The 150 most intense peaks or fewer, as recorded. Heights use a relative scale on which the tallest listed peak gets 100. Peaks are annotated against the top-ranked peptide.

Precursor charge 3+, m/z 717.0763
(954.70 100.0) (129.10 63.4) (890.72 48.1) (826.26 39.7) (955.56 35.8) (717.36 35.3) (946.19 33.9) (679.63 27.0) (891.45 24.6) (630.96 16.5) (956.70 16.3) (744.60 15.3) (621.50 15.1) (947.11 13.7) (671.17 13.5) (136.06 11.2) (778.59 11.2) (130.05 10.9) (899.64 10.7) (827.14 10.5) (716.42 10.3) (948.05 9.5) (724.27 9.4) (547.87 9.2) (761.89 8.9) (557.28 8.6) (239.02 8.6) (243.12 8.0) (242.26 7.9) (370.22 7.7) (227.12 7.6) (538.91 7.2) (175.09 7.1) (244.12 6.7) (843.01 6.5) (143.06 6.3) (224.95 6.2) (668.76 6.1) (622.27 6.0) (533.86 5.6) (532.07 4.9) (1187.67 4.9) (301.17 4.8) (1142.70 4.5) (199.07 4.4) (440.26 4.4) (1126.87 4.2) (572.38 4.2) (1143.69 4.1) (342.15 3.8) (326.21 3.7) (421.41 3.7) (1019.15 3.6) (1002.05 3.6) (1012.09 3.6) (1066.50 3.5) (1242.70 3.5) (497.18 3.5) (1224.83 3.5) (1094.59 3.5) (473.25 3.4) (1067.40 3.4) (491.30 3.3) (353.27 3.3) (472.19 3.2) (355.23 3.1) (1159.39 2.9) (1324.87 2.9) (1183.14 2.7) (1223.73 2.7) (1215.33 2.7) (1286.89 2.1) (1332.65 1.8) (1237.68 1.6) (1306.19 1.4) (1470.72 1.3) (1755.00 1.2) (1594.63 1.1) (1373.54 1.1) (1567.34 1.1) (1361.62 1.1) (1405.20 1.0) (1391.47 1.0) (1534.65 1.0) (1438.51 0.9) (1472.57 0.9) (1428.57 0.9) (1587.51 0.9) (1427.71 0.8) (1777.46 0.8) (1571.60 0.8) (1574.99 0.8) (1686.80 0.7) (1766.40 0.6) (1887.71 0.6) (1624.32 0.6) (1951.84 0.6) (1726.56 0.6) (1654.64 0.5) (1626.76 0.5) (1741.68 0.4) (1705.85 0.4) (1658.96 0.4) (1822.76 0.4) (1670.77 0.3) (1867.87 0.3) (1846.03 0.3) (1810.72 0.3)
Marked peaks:
175.09  y1 +R
557.28  y4 +IIR
1142.70  y10
621.50  y11²⁺ +V
671.17  y12²⁺ +V
744.60  y13²⁺ +F
826.26  y14²⁺ +Y
890.72  y15²⁺ +E
954.70  y16²⁺ +Q
679.63  y17³⁺ +K
242.26  b2 +LK
370.22  b3 +Q
1223.73  y11-H2O
353.27  b3-NH3
891.45  b7-NH3
342.15  a3
136.06  immonium Y
1143.69  y10 isotope
Likeliest peptide: LKQEYFVVAASLQDIIRR
Match confidence: 0.99
Mods: none
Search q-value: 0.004
Measured neutral mass: 2148.207 Da
Residues the ladder does not order: A9-D14, I15-R17

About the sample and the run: The material is from Xenopus laevis. Experimental condition: material: egg extract; extract: biotinylated H3.3 N-terminal tail peptide pull-down, streptavidin beads. The protein sample was treated with trypsin for digestion. Precursors were fragmented using HCD; instrument: Orbitrap Fusion. Fragment tolerance: 0.5 m/z.